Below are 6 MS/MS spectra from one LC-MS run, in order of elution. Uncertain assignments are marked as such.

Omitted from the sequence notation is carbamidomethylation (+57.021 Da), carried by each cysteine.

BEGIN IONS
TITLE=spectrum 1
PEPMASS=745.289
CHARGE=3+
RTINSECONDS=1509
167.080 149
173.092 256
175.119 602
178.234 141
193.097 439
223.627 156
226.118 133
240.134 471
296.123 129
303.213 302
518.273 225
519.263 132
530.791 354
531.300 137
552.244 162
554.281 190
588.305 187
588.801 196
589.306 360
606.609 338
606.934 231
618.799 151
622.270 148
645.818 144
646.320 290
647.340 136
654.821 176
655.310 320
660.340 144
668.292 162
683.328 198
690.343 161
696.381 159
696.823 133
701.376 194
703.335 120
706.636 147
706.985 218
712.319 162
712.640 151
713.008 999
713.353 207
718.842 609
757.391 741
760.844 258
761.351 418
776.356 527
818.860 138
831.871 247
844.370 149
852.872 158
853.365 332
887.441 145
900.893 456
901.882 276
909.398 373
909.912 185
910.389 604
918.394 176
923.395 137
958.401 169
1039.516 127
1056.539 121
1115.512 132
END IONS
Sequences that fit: {"GYS[Phospho]S[Phospho]QDAEEQDREFEKR": 0.85, "GY[Phospho]S[Phospho]SQDAEEQDREFEKR": 0.05}
Localization is not certain.
Assignments (top candidate): 175.119: y1; 193.097: a2; 303.213: y2; 554.281: y8^2; 618.799: y9^2; 683.328: y10^2; 718.842: y11^2; 776.356: y12^2; 831.871: y13-NH3^2; 958.401: y15-H3PO4^2

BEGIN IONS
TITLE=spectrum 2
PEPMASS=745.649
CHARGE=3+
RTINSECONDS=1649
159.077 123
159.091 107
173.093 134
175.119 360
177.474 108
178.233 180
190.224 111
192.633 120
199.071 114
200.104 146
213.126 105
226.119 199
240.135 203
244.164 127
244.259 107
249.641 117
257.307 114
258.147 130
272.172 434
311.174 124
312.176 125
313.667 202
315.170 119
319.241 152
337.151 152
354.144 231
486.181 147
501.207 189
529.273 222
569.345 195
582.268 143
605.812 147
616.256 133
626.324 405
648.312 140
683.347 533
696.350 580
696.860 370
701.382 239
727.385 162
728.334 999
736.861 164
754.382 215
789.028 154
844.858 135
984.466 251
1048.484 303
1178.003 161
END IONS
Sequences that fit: {"GAASGPSAAEEAGS[Phospho]EEAGPAGEPR": 0.50, "GAASGPS[Phospho]AAEEAGSEEAGPAGEPR": 0.20, "GAAS[Phospho]GPSAAEEAGSEEAGPAGEPR": 0.15}
Localization is not certain.
Assignments (top candidate): 175.119: y1; 200.104: b3; 226.119: internal AGP; 272.172: y2; 313.667: y6^2; 529.273: y5; 626.324: y6; 683.347: y7; 754.382: y8

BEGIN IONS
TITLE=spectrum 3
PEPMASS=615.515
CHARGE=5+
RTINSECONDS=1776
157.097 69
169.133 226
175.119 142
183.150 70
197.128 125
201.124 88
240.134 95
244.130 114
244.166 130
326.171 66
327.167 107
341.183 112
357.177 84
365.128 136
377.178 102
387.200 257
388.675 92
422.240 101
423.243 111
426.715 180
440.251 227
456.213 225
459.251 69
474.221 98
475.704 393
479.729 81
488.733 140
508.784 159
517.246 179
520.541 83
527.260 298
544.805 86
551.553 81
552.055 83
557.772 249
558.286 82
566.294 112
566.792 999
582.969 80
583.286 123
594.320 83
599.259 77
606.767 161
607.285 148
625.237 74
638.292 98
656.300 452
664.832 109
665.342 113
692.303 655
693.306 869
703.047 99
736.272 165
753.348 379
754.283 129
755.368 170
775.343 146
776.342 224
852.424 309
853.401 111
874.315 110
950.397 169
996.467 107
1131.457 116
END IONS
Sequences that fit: {"ESKEPTQKPSPHPVKPLTAAPVEAS[Phospho]PDR": 0.90}
Assignments: 175.119: y1; 240.134: internal AAP; 244.130: internal TAA; 326.171: internal PVE; 327.167: b3-H2O; 341.183: internal TAAP; 387.200: y3; 426.715: y8-H3PO4^2; 456.213: b4-H2O; 474.221: b4; 475.704: y8^2; 527.260: y5-H3PO4; 625.237: y5; 656.300: y6-H3PO4; 664.832: b12-H2O^2; 736.272: y6-H2O; 754.283: y6; 755.368: y7-H3PO4; 852.424: y8-H3PO4; 950.397: y8

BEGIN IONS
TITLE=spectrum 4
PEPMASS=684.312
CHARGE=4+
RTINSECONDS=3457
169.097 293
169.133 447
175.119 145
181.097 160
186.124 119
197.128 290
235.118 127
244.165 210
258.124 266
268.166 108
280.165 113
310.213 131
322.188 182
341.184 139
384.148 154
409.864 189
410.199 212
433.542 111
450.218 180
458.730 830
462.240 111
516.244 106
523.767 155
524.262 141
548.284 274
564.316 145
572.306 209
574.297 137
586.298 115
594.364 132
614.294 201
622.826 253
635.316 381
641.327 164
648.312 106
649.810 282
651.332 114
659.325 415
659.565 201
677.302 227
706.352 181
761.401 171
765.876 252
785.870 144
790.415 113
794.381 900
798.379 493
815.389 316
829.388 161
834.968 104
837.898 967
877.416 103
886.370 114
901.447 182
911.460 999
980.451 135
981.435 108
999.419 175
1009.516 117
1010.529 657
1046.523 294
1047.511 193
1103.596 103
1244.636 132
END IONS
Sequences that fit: {"KNVTES[Phospho]SSFSGGDNPHVLYSPEFR": 0.30, "KNVTESS[Phospho]SFSGGDNPHVLYSPEFR": 0.30, "KNVTESSS[Phospho]FSGGDNPHVLYSPEFR": 0.30}
Localization is not certain.
Assignments (top candidate): 175.119: y1; 235.118: internal PH; 322.188: y2; 548.284: y4; 572.306: b5; 574.297: y9^2; 622.826: y10^2; 635.316: y5; 641.327: b6-H3PO4; 765.876: y13^2; 785.870: y14-NH3^2; 794.381: y14^2; 798.379: y6; 815.389: b8-H3PO4; 829.388: y15-NH3^2; 837.898: y15^2; 911.460: y7; 1010.529: y8; 1244.636: y10

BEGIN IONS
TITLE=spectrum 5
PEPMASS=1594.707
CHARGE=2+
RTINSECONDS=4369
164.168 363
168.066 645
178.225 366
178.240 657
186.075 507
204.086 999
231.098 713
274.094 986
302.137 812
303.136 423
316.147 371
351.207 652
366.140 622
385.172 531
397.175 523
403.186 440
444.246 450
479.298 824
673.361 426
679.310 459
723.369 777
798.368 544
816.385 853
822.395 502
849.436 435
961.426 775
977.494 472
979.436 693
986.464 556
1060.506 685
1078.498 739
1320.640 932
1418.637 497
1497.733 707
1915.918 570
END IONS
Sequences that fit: {"TEATQGLDYVPSAGTIS[Phospho]PTSS[Phospho]LEEDKGFK": 0.10, "TEATQGLDYVPSAGTISPTS[Phospho]S[Phospho]LEEDKGFK": 0.10, "TEATQGLDYVPS[Phospho]AGTIS[Phospho]PTSSLEEDKGFK": 0.10, "TEATQGLDYVPSAGTIS[Phospho]PTS[Phospho]SLEEDKGFK": 0.10}
Localization is not certain.
Assignments (top candidate): 231.098: b2; 302.137: b3; 351.207: y3; 385.172: b4-H2O; 403.186: b4; 479.298: y4; 723.369: y6; 798.368: b8-H2O; 816.385: b8; 961.426: b9-H2O; 979.436: b9; 1060.506: b10-H2O; 1078.498: b10

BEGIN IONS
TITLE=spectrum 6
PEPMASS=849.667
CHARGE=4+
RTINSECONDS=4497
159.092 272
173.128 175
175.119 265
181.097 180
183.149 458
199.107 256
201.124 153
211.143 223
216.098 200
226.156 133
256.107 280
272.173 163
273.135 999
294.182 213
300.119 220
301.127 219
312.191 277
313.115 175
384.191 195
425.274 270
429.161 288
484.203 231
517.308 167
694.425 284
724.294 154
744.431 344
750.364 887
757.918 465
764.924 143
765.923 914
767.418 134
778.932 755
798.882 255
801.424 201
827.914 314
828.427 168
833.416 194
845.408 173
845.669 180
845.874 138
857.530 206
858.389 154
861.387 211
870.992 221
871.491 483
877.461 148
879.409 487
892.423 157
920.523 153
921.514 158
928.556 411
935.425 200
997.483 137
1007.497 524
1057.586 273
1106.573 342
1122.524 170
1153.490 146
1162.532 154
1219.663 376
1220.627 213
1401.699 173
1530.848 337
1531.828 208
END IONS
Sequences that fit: {"QSNVEDS[Phospho]PEKTCSIPIPTIIVKEPSTSSSGK": 0.70, "QSNVEDSPEKTCS[Phospho]IPIPTIIVKEPSTSSSGK": 0.15, "QSNVEDSPEKT[Phospho]CSIPIPTIIVKEPSTSSSGK": 0.05}
Localization is not certain.
Assignments (top candidate): 216.098: b2; 294.182: internal IPT-H2O; 312.191: internal IPT; 313.115: b3-NH3; 425.274: internal IPTI; 750.364: y8; 765.923: y15^2; 845.408: precursor-NH3^4; 861.387: y9-H2O; 870.992: y17^2; 879.409: y9; 1007.497: y10; 1106.573: y11; 1219.663: y12; 1530.848: y15

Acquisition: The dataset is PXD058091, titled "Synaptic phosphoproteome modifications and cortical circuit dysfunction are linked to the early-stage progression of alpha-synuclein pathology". The biological source of the sample is Mus musculus. Experimental condition: strain: C57; material: sensorimotor cortex homogenate; treatment: monomeric alpha-synuclein (control); time: 3 months post-injection; extract: phosphopeptide enrichment (PolyMAC). The enzyme used for digestion was trypsin. Which instrument and fragmentation? Orbitrap Fusion Lumos and HCD.